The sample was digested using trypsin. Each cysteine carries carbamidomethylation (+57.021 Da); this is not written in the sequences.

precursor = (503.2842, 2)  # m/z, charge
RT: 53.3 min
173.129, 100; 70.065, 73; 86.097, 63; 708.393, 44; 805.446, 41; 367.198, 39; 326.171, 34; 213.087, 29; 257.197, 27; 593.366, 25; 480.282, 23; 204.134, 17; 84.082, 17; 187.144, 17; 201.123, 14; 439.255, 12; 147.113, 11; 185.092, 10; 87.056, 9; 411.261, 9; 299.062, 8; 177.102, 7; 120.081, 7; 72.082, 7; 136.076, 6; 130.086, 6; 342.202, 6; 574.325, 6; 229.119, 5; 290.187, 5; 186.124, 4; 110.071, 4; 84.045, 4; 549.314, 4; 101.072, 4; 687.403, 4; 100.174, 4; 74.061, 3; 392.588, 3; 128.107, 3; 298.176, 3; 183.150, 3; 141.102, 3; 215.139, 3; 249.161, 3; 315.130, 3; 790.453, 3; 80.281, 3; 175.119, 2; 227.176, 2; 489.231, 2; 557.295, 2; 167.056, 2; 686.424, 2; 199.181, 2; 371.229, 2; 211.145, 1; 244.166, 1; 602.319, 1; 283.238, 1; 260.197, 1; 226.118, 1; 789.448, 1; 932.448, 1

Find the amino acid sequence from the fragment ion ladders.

The 2+ precursor at m/z 503.2842 corresponds to a neutral mass of 1004.554 Da.

y-ion series, C-terminus onward, starting at 19.018 (water plus a proton):
y1 147.113: +128.095 = K
y2 204.134: +57.021 = G
y3 367.198: +163.064 = Y
y4 480.282: +113.084 = L/I
y5 593.366: +113.084 = L/I
y6 708.393: +115.027 = D
y7 805.446: +97.053 = P
MH+ exceeds the last y ion by 200.12, corresponding to tentatively L/I + S, or T + V, order unknown

Reading from the N-terminal end, the b series starts at a proton (1.007):
b2 201.123: +200.116 = tentatively L/I + S, or T + V, order unknown
b3 298.176: +97.053 = P

Partial sequence: <gap 200.116>PDLLYGK. Any L could be I.

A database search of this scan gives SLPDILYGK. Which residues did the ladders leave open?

200.116 Da is SL, whose residues add up to 200.116.
The whole peptide comes to 1004.554 Da, against 1004.554 measured.

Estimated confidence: confident
Interpreted peaks:
| m/z | ion |
|---|---|
| 70.065 | immonium P |
| 84.082 | immonium K-NH3 |
| 86.097 | immonium L/I |
| 130.086 | y1-NH3 |
| 136.076 | immonium Y |
| 147.113 | y1 |
| 173.129 | a2 |
| 183.150 | int LP-CO |
| 185.092 | int PD-CO |
| 186.124 | y2-H2O |
| 199.181 | int IL-CO |
| 201.123 | b2 |
| 204.134 | y2 |
| 211.145 | int LP |
| 213.087 | int PD |
| 227.176 | int IL |
| 229.119 | int DI |
| 298.176 | b3 |
| 326.171 | int LPD |
| 342.202 | int DIL |
| 367.198 | y3 |
| 439.255 | int LPDI |
| 480.282 | y4 |
| 593.366 | y5 |
| 602.319 | int PDILY |
| 708.393 | y6 |
| 805.446 | y7 |